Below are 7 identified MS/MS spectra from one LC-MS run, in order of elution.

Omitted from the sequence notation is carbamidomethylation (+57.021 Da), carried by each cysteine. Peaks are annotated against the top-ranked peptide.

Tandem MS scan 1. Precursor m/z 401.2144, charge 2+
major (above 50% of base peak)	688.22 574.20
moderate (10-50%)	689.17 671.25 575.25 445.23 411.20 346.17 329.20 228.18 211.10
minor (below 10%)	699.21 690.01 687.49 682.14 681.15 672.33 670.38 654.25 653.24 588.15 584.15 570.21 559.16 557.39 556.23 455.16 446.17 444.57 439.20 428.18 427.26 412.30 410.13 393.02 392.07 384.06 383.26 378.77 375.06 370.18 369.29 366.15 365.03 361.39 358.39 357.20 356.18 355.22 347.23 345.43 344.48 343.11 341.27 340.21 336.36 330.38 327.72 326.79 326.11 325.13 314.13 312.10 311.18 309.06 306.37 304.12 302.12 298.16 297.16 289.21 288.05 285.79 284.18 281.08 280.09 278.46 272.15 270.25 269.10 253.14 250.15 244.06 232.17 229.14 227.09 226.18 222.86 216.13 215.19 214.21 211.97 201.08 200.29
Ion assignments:
- 232.17: y2
- 346.17: y3
- 445.23: y4
- 574.20: y5
- 688.22: y6
- 228.18: b2
- 357.20: b3
- 570.21: b5
- 556.23: y5-H2O
- 670.38: y6-H2O
- 671.25: y6-NH3
- 211.10: b2-NH3
- 340.21: b3-NH3
- 329.20: a3
- 358.39: b3+i
- 446.17: y4+i
- 575.25: y5+i
- 672.33: y6-NH3+i
- 689.17: y6+i
Best candidate: INEVNGR [99%]
Theoretical neutral mass: 800.4141 Da | Intensity explained: 68% | Cleavages seen: 5 of 6 | Source protein: Methionine import ATP-binding protein MetN (metN, O32169) | Organism: Bacillus subtilis | Order taken from the database: G6-R7

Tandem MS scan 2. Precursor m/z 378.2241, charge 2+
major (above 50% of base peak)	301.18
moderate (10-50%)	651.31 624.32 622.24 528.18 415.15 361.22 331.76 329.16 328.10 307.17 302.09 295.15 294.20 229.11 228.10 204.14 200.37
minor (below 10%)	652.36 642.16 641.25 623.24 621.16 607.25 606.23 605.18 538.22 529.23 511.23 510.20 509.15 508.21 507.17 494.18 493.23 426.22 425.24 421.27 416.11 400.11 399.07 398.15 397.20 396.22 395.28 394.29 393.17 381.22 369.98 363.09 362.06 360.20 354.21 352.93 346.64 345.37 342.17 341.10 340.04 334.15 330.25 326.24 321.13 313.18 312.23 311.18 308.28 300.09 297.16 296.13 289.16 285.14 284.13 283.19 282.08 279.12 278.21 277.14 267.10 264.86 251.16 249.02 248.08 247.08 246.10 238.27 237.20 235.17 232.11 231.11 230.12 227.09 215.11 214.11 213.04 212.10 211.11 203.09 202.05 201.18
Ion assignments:
- 204.14: y2
- 301.18: y3
- 415.15: y4
- 528.18: y5
- 228.10: b2
- 283.19: y3-H2O
- 624.32: y6-NH3
- 211.11: b2-NH3
- 416.11: y4+i
- 529.23: y5+i
Best candidate: NILNPGK [98%]
Theoretical neutral mass: 754.4337 Da | Intensity explained: 31% | Cleavages seen: 4 of 6 | Source protein: Glycolate oxidase subunit GlcD (glcD, P94535) | Organism: Bacillus subtilis | Order taken from the database: N1-I2, G6-K7

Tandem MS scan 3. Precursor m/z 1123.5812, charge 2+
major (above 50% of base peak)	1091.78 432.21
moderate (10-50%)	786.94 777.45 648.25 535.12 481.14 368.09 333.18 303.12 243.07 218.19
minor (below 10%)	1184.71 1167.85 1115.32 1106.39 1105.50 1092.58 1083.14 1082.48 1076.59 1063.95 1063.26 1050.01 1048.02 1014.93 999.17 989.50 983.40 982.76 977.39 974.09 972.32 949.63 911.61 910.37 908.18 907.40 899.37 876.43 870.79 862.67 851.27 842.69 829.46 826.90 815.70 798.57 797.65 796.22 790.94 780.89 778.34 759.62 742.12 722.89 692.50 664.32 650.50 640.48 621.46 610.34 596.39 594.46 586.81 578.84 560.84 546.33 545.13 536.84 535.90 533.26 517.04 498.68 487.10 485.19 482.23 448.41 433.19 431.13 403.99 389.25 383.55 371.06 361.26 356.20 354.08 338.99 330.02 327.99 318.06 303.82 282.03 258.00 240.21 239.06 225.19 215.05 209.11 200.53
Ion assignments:
- 218.19: y2
- 333.18: y3
- 535.12: y5
- 648.25: y6
- 777.45: y7
- 876.43: y8
- 977.39: y9
- 1106.39: y10
- 786.94: y14²⁺
- 303.12: b2
- 432.21: b3
- 545.13: b4
- 899.37: b7
- 433.19: b3+i
- 546.33: b4+i
- 778.34: y7+i
Best candidate: (+42.01)-M(+15.99)IEIEKPKIETVEISDDAK [99%]
Theoretical neutral mass: 2245.1399 Da | Intensity explained: 33% | Cleavages seen: 13 of 18 | Source protein: DNA-directed RNA polymerase subunit alpha (rpoA, P20429) | Organism: Bacillus subtilis | Order taken from the database: M1-I2, K6-P7, K8-I9, S15-D16, A18-K19

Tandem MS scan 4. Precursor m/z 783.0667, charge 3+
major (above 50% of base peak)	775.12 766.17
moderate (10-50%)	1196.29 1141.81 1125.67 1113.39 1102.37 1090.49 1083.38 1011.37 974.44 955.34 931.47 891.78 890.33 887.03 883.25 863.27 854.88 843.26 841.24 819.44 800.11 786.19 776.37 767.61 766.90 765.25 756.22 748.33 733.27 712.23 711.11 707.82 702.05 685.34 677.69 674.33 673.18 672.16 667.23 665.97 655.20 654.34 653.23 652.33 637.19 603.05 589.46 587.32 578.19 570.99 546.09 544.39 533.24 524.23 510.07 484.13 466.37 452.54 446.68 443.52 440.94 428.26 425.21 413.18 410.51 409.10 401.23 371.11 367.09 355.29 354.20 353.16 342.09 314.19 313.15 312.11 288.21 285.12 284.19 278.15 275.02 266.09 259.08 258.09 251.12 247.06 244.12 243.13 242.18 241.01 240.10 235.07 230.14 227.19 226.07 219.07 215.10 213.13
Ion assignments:
- 275.02: y2
- 1113.39: y8
- 890.33: b8
- 1090.49: b10
- 589.46: b11²⁺
- 955.34: b17²⁺
- 258.09: b4²⁺ or y2-NH3
- 655.20: b6-NH3 or y5-NH3
- 672.16: y5 or b6
Best candidate: RIMLGTFALSSGYYDAYYKK [90%]
Theoretical neutral mass: 2346.1718 Da | Intensity explained: 9% | Cleavages seen: 6 of 19 | Source protein: Glutamyl-tRNA(Gln) amidotransferase subunit A (gatA, O06491) | Organism: Bacillus subtilis | Order taken from the database: R1-A8, L9-S10, Y13-Y17

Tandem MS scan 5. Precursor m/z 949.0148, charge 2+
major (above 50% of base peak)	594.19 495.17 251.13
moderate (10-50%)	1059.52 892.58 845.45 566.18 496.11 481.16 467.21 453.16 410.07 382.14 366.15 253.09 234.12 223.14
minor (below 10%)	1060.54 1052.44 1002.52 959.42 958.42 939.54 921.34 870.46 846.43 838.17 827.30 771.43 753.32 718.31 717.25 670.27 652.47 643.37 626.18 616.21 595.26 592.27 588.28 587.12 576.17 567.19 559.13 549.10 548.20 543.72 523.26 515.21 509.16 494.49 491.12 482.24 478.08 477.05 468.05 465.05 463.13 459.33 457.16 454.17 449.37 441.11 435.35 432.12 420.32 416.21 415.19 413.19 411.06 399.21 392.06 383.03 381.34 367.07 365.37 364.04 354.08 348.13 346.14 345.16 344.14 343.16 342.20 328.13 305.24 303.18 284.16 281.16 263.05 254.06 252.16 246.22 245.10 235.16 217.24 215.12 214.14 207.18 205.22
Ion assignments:
- 303.18: y3
- 416.21: y4
- 515.21: y5
- 616.21: y6
- 717.25: y7
- 845.45: y8
- 958.42: y9
- 1059.52: y10
- 892.58: y16²⁺
- 251.13: b2
- 366.15: b3
- 495.17: b4
- 594.19: b5
- 1052.44: b9
- 399.21: y4-NH3
- 348.13: b3-H2O
- 576.17: b5-H2O
- 223.14: a2
- 467.21: a4
- 566.18: a5
- 367.07: b3+i
- 496.11: b4+i
- 595.26: b5+i
- 718.31: y7+i
- 846.43: y8+i
- 959.42: y9+i
- 1060.54: y10+i
Best candidate: IHDEVPFTLQTTVLGAR [99%]
Theoretical neutral mass: 1896.0105 Da | Intensity explained: 59% | Cleavages seen: 13 of 16 | Order taken from the database: P6-F7, G15-R17

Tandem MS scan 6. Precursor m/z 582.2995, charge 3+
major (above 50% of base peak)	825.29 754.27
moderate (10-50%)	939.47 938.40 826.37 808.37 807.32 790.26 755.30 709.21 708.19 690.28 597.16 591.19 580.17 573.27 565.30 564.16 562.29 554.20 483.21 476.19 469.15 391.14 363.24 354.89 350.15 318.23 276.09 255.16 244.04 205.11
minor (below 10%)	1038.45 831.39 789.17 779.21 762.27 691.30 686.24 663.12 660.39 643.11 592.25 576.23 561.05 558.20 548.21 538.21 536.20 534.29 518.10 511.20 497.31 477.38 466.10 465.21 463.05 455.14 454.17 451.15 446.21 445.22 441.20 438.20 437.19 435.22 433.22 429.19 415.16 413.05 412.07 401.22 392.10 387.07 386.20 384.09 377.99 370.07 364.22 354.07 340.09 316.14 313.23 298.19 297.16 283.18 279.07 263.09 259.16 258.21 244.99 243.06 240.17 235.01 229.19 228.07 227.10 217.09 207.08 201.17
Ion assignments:
- 276.09: y2
- 363.24: y3
- 476.19: y4
- 591.19: y5
- 754.27: y6
- 825.29: y7
- 938.40: y8
- 205.11: b2
- 318.23: b3
- 465.21: b4
- 580.17: b5
- 708.19: b6
- 807.32: b7
- 573.27: y5-H2O
- 562.29: b5-H2O
- 690.28: b6-H2O
- 364.22: y3+i
- 477.38: y4+i
- 592.25: y5+i
- 709.21: b6+i
- 755.30: y6+i
- 808.37: b7+i
- 826.37: y7+i
- 939.47: y8+i
Best candidate: FGLFDQVLAYDLSEK [99%]
Theoretical neutral mass: 1743.8720 Da | Intensity explained: 50% | Cleavages seen: 12 of 14 | Source protein: Uncharacterized protein YqxJ (yqxJ, P24809) | Organism: Bacillus subtilis | Order taken from the database: F1-G2, E14-K15

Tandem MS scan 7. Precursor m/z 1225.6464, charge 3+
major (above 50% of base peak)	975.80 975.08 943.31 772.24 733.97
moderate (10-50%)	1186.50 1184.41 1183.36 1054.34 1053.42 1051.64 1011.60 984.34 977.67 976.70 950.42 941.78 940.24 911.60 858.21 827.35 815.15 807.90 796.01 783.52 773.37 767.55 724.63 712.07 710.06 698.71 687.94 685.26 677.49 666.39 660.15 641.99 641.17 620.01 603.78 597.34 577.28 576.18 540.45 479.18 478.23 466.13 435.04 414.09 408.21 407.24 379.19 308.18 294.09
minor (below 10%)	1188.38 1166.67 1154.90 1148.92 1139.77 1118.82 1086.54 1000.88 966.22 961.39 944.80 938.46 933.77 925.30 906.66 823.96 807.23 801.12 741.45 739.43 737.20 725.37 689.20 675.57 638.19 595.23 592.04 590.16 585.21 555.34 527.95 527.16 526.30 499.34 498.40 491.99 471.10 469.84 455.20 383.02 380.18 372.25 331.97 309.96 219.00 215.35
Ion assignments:
- 294.09: y2
- 407.24: y3
- 478.23: y4
- 940.24: y8
- 1053.42: y9
- 975.08: y18²⁺
- 1011.60: b9
- 641.99: b12²⁺
- 733.97: b14²⁺
- 807.23: b15²⁺
- 526.30: b5-H2O
- 1054.34: y9+i
Best candidate: ELGMLTRPLGDVIAFLPPLASTAEELSEM(+15.99)VAIM(+15.99)K [90%]
Theoretical neutral mass: 3673.9021 Da | Intensity explained: 20% | Cleavages seen: 10 of 33 | Source protein: L-Lysine--8-amino-7-oxononanoate transaminase (bioK, P53555) | Organism: Bacillus subtilis | Order taken from the database: E1-L9, G10-V12, I13-A14, P17-E25, S27-V30, M33-K34

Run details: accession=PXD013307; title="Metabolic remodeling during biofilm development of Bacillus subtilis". Organism(s): Bacillus subtilis subsp. subtilis NCIB 3610 = ATCC 6051 = DSM 10. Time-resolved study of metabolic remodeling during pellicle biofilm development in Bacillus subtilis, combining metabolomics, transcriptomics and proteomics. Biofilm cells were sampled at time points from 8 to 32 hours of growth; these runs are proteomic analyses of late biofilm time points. Experimental condition: strain: NCIB 3610; material: pellicle biofilm cells; time: 32 h. The protease used was trypsin. Precursors were fragmented using HCD. Fragment masses are of low resolution, good to about 0.5 m/z.